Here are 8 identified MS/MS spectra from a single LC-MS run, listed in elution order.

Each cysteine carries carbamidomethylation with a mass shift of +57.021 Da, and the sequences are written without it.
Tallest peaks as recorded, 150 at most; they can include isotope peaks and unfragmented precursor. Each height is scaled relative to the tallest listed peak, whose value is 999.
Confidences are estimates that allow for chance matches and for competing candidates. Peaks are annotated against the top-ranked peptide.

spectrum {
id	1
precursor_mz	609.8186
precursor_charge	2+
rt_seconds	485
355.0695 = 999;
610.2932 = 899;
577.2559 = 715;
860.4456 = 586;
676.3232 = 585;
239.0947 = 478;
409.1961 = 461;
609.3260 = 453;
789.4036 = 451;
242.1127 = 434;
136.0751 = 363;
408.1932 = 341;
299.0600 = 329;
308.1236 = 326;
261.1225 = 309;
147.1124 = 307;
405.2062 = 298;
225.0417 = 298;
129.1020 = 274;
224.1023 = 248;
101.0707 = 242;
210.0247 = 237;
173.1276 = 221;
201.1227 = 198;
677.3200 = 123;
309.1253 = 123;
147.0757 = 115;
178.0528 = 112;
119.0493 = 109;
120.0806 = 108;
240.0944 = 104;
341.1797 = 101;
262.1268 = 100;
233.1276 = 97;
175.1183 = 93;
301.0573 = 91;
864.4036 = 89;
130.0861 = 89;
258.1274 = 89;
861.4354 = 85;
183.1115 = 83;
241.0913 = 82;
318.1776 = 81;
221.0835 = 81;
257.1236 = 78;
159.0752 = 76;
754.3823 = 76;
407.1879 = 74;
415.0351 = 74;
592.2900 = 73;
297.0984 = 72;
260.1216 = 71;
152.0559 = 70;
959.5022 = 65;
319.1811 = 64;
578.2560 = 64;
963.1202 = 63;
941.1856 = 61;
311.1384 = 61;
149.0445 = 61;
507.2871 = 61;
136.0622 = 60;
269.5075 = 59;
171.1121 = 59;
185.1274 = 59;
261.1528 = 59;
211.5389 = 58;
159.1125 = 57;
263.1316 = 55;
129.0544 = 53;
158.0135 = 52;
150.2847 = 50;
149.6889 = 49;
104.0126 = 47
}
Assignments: y1 +K = 147.1124, y3 +GG = 261.1528, y4 +G = 318.1776, y5 +S = 405.2062, y7 +GD = 577.2559, y8 +V = 676.3232, y9 +L = 789.4036, y10 +A = 860.4456, y11 +V = 959.5022, b2 +GT = 159.0752, b3 +T = 260.1216, y1-H2O = 129.1020, y1-NH3 = 130.0861, b3-H2O = 242.1127, b4-H2O = 341.1797, y7+i = 578.2560
Sequences that fit:
* GTTVALVGDSGGGK [99%]
Mass error: -2.1 ppm; Organism: Dictyostelium discoideum; Precursor neutral mass: 1217.623 Da

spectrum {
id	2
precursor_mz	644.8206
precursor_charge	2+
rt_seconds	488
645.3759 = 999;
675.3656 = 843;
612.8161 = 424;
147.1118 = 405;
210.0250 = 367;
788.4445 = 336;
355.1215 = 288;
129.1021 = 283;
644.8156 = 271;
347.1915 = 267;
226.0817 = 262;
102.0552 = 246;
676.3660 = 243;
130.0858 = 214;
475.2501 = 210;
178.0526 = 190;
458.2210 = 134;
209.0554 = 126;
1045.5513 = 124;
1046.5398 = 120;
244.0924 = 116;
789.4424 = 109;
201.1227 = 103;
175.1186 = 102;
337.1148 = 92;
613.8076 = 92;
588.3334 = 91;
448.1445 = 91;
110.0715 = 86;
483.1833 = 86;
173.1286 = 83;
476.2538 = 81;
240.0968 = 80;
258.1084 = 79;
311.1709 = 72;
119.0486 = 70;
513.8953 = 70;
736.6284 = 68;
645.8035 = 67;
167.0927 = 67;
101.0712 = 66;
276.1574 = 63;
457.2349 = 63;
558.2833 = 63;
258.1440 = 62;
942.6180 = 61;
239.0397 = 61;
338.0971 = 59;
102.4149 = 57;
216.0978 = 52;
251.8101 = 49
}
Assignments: y1 +K = 147.1118, y2 +E = 276.1574, y3 +A = 347.1915, y4 +Q = 475.2501, y5 +I = 588.3334, y6 +S = 675.3656, y7 +L = 788.4445, y9 +EQ = 1045.5513, b2 +EN = 244.0924, y1-H2O = 129.1021, y1-NH3 = 130.0858, y2-H2O = 258.1440, y4-H2O = 457.2349, y4-NH3 = 458.2210, b2-H2O = 226.0817, b3-H2O = 355.1215, b4-H2O = 483.1833, a1 = 102.0552, a2 = 216.0978, int(LS-CO) = 173.1286, int(LS) = 201.1227, int(EQ-H2O) = 240.0968, int(EQ) = 258.1084, imm Q = 101.0712, y4+i = 476.2538, y6+i = 676.3660, y7+i = 789.4424
Sequences that fit:
* ENEQLSIQAEK [99%]
Mass error: -3.1 ppm; Organism: Dictyostelium discoideum; Precursor neutral mass: 1287.627 Da

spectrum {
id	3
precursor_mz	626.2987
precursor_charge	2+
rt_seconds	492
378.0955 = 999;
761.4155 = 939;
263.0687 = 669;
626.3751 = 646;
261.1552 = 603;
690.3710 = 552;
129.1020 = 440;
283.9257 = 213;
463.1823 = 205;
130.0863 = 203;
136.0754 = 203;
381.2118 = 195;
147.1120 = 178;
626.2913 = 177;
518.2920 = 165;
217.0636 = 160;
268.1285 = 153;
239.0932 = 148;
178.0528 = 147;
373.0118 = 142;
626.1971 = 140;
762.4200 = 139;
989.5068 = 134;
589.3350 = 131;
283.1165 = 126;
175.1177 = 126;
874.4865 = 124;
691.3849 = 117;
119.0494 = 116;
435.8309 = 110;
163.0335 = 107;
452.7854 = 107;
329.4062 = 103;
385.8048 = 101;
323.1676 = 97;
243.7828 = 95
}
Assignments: y1 +K = 147.1120, y2 +N = 261.1552, y5 +SGI = 518.2920, y6 +A = 589.3350, y7 +T = 690.3710, y8 +A = 761.4155, y8^2 = 381.2118, y9 +I = 874.4865, y10 +D = 989.5068, b2 +M(+15.99)D = 263.0687, b3 +D = 378.0955, y1-H2O = 129.1020, y1-NH3 = 130.0863, y8+i = 762.4200
Sequences that fit:
* M(+15.99)DDIATASGINK [99%]
Mass error: +1.3 ppm; Organism: Dictyostelium discoideum; Precursor neutral mass: 1250.583 Da

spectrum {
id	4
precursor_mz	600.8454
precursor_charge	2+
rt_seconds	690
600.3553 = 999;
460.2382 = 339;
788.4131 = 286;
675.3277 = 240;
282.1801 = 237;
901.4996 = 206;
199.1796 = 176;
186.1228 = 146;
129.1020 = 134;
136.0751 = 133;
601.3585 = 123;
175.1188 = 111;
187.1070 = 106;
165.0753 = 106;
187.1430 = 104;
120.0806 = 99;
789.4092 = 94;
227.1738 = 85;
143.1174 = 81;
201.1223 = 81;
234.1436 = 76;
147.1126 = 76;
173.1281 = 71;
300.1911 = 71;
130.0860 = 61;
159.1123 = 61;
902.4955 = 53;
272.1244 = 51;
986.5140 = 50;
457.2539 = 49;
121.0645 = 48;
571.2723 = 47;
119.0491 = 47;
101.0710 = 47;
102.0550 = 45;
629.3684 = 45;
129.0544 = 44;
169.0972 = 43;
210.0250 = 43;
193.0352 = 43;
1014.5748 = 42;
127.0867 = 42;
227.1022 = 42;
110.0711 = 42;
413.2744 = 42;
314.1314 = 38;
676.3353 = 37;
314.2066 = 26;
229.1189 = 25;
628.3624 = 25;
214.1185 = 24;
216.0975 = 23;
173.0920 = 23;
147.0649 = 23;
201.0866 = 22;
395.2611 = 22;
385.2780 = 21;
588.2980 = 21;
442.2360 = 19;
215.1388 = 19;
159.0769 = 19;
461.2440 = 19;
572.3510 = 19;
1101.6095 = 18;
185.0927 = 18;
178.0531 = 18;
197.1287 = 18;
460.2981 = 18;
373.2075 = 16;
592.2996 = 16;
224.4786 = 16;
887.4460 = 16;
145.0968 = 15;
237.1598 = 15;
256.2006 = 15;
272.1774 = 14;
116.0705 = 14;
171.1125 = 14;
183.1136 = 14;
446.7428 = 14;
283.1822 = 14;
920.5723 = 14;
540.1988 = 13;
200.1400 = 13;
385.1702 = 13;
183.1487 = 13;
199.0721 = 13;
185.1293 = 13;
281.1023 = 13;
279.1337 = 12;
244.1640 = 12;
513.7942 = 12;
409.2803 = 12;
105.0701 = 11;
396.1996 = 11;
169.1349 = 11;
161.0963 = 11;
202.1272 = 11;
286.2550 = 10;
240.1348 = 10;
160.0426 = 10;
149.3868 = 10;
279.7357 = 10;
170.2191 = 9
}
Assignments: y1 +K = 147.1126, y2 +S = 234.1436, y4 +PE = 460.2382, y5 +Q = 588.2980, y6 +S = 675.3277, y7 +L = 788.4131, y8 +I = 901.4996, y9 +I = 1014.5748, y10 +S = 1101.6095, b2 +VS = 187.1070, b3 +I = 300.1911, b4 +I = 413.2744, y1-H2O = 129.1020, y1-NH3 = 130.0860, y5-NH3 = 571.2723, b2-H2O = 169.0972, b3-H2O = 282.1801, b4-H2O = 395.2611, a2 = 159.1123, a4 = 385.2780, int(SI-CO) = 173.1281, int(SI-H2O) = 183.1136, int(II-CO) = 199.1796, int(SI) = 201.1223, int(SQ) = 216.0975, int(PE) = 227.1022, int(II) = 227.1738, int(PES) = 314.1314, int(SII) = 314.2066, imm Q = 101.0710, imm E = 102.0550, int(SI)+i = 202.1272, b3-H2O+i = 283.1822, y4+i = 461.2440, y6+i = 676.3353, y8+i = 902.4955
Sequences that fit:
* VSIILSQPESK [99%]
Mass error: +0.1 ppm; Organism: Dictyostelium discoideum; Precursor neutral mass: 1199.676 Da

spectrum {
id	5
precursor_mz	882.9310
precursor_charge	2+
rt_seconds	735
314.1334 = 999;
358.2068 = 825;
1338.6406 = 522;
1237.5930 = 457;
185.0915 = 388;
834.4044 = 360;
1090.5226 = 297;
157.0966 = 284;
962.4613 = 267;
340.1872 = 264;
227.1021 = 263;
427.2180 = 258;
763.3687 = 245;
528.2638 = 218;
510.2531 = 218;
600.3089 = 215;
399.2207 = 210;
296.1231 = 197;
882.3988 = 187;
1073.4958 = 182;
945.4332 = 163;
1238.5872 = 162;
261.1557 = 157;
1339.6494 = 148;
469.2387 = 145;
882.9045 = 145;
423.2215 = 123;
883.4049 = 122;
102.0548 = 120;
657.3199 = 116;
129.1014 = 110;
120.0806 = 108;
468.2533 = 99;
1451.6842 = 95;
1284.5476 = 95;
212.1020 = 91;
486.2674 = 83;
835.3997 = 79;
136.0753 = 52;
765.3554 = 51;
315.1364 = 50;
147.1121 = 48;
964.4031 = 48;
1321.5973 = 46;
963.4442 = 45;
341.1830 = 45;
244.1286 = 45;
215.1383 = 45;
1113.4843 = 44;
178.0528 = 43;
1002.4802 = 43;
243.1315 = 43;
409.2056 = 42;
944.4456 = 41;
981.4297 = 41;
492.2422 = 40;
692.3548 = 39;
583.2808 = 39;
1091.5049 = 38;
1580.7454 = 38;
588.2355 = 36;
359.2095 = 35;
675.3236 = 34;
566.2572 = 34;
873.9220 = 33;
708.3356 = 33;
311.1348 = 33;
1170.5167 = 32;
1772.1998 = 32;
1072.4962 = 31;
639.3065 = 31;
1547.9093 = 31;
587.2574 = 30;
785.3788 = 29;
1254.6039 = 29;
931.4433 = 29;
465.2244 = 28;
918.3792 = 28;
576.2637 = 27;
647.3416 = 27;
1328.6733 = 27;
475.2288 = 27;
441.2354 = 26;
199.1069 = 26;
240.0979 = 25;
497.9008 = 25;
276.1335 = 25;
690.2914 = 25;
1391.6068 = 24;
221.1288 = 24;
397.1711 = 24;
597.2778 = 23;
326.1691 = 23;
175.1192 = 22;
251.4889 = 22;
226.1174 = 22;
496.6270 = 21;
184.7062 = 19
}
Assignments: y1 +K = 147.1121, y2 +N = 261.1557, y3 +P = 358.2068, y4 +Q = 486.2674, y5 +N = 600.3089, y6 +Y = 763.3687, y7 +A = 834.4044, y8 +Q = 962.4613, y9 +Q = 1090.5226, y10 +F = 1237.5930, y11 +T = 1338.6406, y13 +EL = 1580.7454, b2 +SP = 185.0915, b3 +E = 314.1334, b4 +L = 427.2180, b5 +T = 528.2638, b6 +F = 675.3236, b8 +QQ = 931.4433, b9 +A = 1002.4802, y1-H2O = 129.1014, y2-NH3 = 244.1286, y3-NH3 = 341.1830, y4-H2O = 468.2533, y4-NH3 = 469.2387, y5-NH3 = 583.2808, y8-NH3 = 945.4332, y9-NH3 = 1073.4958, y11-NH3 = 1321.5973, b3-H2O = 296.1231, b4-H2O = 409.2056, b5-H2O = 510.2531, b6-H2O = 657.3199, b7-H2O = 785.3788, a2 = 157.0966, a4 = 399.2207, a6 = 647.3416, precursor-H2O^2 = 873.9220, int(PE-CO) = 199.1069, int(PN) = 212.1020, int(LT) = 215.1383, int(QP) = 226.1174, int(PE) = 227.1021, int(EL) = 243.1315, int(FQ) = 276.1335, int(PEL) = 340.1872, int(PELT) = 441.2354, int(FQQA) = 475.2288, imm E = 102.0548, imm F = 120.0806, imm Y = 136.0753, b3+i = 315.1364, y3+i = 359.2095, y10+i = 1238.5872, y11+i = 1339.6494
Sequences that fit:
* SPELTFQQAYNQPNK [99%]
Mass error: -0.2 ppm; Organism: Dictyostelium discoideum; Precursor neutral mass: 1763.847 Da

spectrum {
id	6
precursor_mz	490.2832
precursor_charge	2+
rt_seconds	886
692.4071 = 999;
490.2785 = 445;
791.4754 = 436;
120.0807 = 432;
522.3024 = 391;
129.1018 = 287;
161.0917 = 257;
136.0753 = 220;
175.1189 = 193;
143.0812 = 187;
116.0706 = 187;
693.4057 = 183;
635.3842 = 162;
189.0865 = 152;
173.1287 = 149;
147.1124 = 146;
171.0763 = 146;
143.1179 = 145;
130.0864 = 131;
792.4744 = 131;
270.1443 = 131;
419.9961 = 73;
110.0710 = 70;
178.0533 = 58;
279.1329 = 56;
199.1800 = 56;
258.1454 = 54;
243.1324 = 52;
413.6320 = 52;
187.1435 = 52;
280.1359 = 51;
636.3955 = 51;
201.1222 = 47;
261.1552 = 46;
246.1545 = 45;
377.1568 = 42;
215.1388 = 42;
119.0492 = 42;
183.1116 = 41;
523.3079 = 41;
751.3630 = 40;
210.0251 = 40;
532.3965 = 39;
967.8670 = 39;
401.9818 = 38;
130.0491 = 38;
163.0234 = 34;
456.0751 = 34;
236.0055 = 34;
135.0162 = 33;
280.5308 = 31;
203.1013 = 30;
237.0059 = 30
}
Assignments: y1 +R = 175.1189, y4 +SLF = 522.3024, y5 +I = 635.3842, y6 +G = 692.4071, y7 +V = 791.4754, b2 +ST = 189.0865, b2-H2O = 171.0763, b3-H2O = 270.1443, a2 = 161.0917, precursor^2 = 490.2785, int(TV-CO) = 173.1287, int(TV-H2O) = 183.1116, int(TV) = 201.1222, int(TVG) = 258.1454, imm F = 120.0807, y4+i = 523.3079, y6+i = 693.4057, y7+i = 792.4744
Sequences that fit:
* STVGISLFR [98%]
Mass error: +2.1 ppm; Precursor neutral mass: 978.552 Da

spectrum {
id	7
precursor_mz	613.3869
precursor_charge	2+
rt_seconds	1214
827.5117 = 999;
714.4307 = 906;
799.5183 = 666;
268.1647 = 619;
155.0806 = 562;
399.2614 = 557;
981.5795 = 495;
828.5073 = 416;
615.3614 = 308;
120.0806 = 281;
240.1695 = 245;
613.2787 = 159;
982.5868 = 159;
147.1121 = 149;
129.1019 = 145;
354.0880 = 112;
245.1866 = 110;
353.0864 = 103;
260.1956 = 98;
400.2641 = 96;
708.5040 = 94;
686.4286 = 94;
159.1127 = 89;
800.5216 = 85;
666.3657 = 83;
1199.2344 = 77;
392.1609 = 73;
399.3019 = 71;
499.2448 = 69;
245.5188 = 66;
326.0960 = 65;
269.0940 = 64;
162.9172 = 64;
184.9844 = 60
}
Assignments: y2 +LI = 245.1866, y4 +PG = 399.2614, b5 = 615.3614, b6 +V = 714.4307, b7 +L = 827.5117, b9 +PG = 981.5795, a7 = 799.5183, int(PG) = 155.0806, int(LPG) = 268.1647, y4+i = 400.2641, a7+i = 800.5216, b9+i = 982.5868
Sequences that fit:
* RVPYVVLPGLI [90%]
Mass error: -0.1 ppm; Precursor neutral mass: 1224.759 Da

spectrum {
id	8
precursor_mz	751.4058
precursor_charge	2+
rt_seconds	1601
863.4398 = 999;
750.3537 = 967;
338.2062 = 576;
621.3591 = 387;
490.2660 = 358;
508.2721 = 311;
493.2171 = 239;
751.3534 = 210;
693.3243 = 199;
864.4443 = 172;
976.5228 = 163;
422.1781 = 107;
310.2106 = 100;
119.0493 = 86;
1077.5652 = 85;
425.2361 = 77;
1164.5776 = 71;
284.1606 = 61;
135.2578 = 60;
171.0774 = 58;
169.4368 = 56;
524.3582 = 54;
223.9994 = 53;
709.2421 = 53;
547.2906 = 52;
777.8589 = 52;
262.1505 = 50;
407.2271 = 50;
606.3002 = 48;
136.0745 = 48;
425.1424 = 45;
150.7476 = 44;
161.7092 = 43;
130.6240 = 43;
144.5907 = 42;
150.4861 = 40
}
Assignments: y2 +SR = 262.1505, y3 +C = 422.1781, y4 +A = 493.2171, y5 +I = 606.3002, y6 +S = 693.3243, y8 +LG = 863.4398, y9 +I = 976.5228, y10 +T = 1077.5652, b3 +(-17.03)-QLI = 338.2062, b4 +S = 425.2361, b4-H2O = 407.2271, b5-H2O = 508.2721, b6-H2O = 621.3591, a3 = 310.2106, y8+i = 864.4443
Sequences that fit:
* (-17.03)-QLISTILGSIACSR [99%]
Mass error: +0.0 ppm; Organism: Dictyostelium discoideum; Precursor neutral mass: 1500.797 Da

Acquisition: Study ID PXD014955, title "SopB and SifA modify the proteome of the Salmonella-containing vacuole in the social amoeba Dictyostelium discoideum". Organisms in this study: Dictyostelium discoideum and Salmonella enterica subsp. enterica serovar Typhimurium str. 14028S. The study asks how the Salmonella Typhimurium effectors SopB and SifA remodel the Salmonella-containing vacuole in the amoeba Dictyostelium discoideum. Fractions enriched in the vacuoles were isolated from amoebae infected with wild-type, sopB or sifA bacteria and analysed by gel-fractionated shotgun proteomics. Sample conditions: fraction: gel slice 2. Peptides were produced with trypsin as the protease. MS/MS on Q Exactive, fragmentation by HCD.